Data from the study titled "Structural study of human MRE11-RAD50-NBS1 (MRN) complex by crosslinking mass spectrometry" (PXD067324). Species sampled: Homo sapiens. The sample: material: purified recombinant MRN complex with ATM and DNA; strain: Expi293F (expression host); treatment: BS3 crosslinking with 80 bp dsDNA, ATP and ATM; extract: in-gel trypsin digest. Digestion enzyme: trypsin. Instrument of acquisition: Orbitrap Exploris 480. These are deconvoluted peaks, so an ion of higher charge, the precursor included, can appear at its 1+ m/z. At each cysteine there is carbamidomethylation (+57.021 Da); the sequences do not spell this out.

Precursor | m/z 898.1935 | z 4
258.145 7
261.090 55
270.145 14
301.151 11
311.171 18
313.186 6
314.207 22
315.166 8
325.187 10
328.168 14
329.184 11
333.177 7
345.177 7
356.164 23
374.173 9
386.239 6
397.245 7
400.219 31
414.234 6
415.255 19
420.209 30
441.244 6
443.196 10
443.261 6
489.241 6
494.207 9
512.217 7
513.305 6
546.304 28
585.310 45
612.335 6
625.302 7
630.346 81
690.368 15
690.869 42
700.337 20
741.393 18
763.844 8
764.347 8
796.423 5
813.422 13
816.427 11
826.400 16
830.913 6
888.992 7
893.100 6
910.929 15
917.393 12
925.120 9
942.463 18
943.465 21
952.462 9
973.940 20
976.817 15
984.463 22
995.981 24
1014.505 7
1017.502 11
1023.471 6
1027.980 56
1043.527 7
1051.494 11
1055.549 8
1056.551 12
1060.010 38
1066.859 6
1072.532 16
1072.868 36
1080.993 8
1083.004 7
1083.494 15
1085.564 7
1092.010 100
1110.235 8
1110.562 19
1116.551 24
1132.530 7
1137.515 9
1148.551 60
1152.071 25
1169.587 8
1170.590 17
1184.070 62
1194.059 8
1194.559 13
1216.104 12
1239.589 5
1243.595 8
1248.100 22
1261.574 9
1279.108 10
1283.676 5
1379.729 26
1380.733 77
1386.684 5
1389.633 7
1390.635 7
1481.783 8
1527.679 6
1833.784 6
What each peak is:
* 333.177 = y3 +EGK
* 420.209 = y4 +S
* 630.346 = y6 +PL
* 816.427 = y7 +W
* 1017.502 = y9 +SN
* 1132.530 = y10 +D
* 1261.574 = y11 +E
* 1389.633 = y12 +Q
* 763.844 = y13^2+ +H
* 1833.784 = y15 +FC
* 917.393 = y15^2+
* 973.940 = y16^2+ +I
* 1023.471 = y17^2+ +V
* 1137.515 = y19^2+ +NN
* 1194.059 = y20^2+ +L
* 1243.595 = y21^2+ +V
* 1279.108 = y22^2+ +A
* 1386.684 = y24^2+ +SK
* 976.817 = y26^3+ +GV
* 1014.505 = y27^3+ +L
* 1043.527 = y28^3+ +S
* 1072.532 = y29^3+ +S
* 1110.235 = y30^3+ +I
* 261.090 = b2 +EM
* 374.173 = b3 +I
* 925.120 = b25^3+
* 315.166 = y3-H2O
* 258.145 = y5-H2O^2+
* 612.335 = y6-H2O
* 356.164 = b3-H2O
* 443.196 = b4-H2O
* 700.337 = b7-H2O
* 1085.564 = b11-H2O
* 345.177 = int. SSLG
* 386.239 = int. VSKA
* 441.244 = int. VLNN
* 764.347 = y13^2+ M+1
* 1072.868 = y29^3+ M+1
* 1110.562 = y30^3+ M+1
* 1194.559 = y20^2+ M+1
* 1390.635 = y12 M+1
Suggested sequence: EMISSLGVSKAVLNNVIFCHQEDSNWPLSEGK as its M+1 isotope (99%)
Modifications: only the fixed ones
Elemental formula: C156H246N42O51S2
Calculated monoisotopic mass: 3587.7389 Da
Explained intensity: 33%
Backbone bonds with an ion: 22 of 31
From protein: DNA repair protein RAD50 (RAD50, Q92878)
Observed mass: 3588.745 Da (M+1 peak)
Residues whose order the peaks leave open: E1-M2, G7-V8, S9-K10, F18-C19, S24-N25, P27-L28, E30-K32